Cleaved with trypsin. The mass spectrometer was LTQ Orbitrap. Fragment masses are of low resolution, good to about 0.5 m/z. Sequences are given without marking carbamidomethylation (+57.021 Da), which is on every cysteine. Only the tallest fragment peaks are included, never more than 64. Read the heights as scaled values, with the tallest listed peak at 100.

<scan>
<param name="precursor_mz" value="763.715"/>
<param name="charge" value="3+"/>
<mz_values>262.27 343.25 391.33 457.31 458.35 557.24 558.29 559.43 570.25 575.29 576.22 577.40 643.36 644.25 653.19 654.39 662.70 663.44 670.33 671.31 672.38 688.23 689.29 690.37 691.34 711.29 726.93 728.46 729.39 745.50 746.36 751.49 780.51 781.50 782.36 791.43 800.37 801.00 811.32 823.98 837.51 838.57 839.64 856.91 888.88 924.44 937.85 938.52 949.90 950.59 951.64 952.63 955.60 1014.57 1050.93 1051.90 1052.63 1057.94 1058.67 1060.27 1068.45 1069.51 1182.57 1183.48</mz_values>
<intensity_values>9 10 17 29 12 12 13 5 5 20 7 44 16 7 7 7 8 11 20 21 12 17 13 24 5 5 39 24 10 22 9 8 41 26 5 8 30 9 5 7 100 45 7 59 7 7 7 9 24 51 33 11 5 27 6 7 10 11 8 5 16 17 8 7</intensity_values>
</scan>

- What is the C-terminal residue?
  Arginine (R)

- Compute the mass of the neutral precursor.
  By the relation M = (m/z − 1.00728) × 3, M is 2288.123 Da.

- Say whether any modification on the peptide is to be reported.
  The answer is no.

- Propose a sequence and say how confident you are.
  {"NPFGQVPALQDGDLFLWESR": "secure"}

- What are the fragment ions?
  262.27 [y2] | 391.33 [y3] | 577.40 [y4] | 690.37 [y5] | 837.51 [y6] | 950.59 [y7] | 823.98 [y14²⁺] | 937.85 [y16²⁺] | 643.36 [b6] | 924.44 [b9] | 1052.63 [b10] | 670.33 [b13²⁺] | 726.93 [b14²⁺] | 800.37 [b15²⁺] | 856.91 [b16²⁺] | 1014.57 [b18²⁺] | 1057.94 [b19²⁺] | 791.43 [b15-H2O²⁺] | 644.25 [b6 M+1] | 691.34 [y5 M+1] | 838.57 [y6 M+1] | 951.64 [y7 M+1]